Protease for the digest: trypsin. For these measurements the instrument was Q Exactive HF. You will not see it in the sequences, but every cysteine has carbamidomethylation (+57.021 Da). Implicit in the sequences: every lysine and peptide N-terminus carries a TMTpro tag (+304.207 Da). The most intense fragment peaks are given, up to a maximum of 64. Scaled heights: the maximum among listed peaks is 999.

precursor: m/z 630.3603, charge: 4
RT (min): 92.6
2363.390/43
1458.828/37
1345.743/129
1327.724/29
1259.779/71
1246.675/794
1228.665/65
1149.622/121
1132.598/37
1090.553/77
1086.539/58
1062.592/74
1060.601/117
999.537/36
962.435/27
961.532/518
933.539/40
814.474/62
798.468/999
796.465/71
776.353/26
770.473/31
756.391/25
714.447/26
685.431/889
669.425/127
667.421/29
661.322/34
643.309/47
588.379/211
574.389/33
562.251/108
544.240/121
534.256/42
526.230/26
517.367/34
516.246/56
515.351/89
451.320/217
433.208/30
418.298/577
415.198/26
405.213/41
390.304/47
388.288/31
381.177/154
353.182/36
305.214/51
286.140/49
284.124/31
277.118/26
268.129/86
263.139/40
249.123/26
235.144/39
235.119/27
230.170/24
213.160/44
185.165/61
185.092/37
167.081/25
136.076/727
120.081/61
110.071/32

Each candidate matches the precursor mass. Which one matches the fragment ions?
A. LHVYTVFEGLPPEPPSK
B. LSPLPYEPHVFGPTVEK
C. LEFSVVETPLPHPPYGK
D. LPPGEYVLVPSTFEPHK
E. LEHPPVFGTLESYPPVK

D, which is LPPGEYVLVPSTFEPHK. Ion matches (b and y): 2 for A, 2 for B, 2 for C, 15 for D and 2 for E.

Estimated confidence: confident
Identified fragments: 110.071 H immonium | 120.081 F immonium | 136.076 Y immonium | 167.081 internal PS-H2O | 185.092 internal PS | 185.165 internal VL-CO | 213.160 internal VL | 235.119 internal PH | 235.144 internal YV-CO | 249.123 internal TF | 263.139 internal YV | 268.129 internal PST-H2O | 277.118 internal FE | 284.124 internal PGE | 286.140 internal PST | 305.214 whole tag | 381.177 internal PPGE | 390.304 a_1 | 418.298 b_1 | 433.208 internal PSTF | 451.320 y_1 | 515.351 b_2 | 544.240 internal PPGEY | 562.251 internal PSTFE | 588.379 y_2 | 643.309 internal PPGEYV | 667.421 y_3-H2O | 669.425 b_4 | 685.431 y_3 | 770.473 a_5 | 796.465 y_4-H2O | 798.468 b_5 | 814.474 y_4 | 933.539 a_6 | 961.532 b_6 | 1060.601 b_7 | 1062.592 y_6 | 1132.598 y_7-NH3 | 1149.622 y_7 | 1228.665 y_8-H2O | 1246.675 y_8 | 1327.724 y_9-H2O | 1345.743 y_9 | 1458.828 y_10